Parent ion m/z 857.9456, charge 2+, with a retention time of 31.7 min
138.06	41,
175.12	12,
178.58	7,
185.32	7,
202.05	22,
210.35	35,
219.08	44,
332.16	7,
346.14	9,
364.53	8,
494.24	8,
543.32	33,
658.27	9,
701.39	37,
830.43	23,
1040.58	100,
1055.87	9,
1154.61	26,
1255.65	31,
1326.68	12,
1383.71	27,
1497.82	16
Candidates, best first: {"AM[Oxidation]IGATNPLESAPGTIR": "very high, 99%"}
Formula: C72H123N21O25S
Calculated monoisotopic mass: 1713.8720 Da
Mass error: +2.7 ppm
Intensity explained: 69%
Bonds covered: 10 of 16
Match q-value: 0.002
Protein match: Nucleoside diphosphate kinase (G6F51_004413, A0A9P7BPE9)
Position in protein: 160-176
Precursor neutral mass: 1713.877 Da
Residues whose order the peaks leave open: A1-M2, P8-L9, S11-A12, P13-I16
Interpreted peaks:
175.12,y1
543.32,y5
701.39,y7
830.43,y8
1040.58,y10
1154.61,y11
1255.65,y12
1326.68,y13
1383.71,y14
219.08,b2
332.16,b3
658.27,b7-NH3

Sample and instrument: The study covers Hordeum vulgare and Rhizopus arrhizus. The digesting enzyme was trypsin. Instrument used: Q Exactive HF. Fragmentation used: HCD.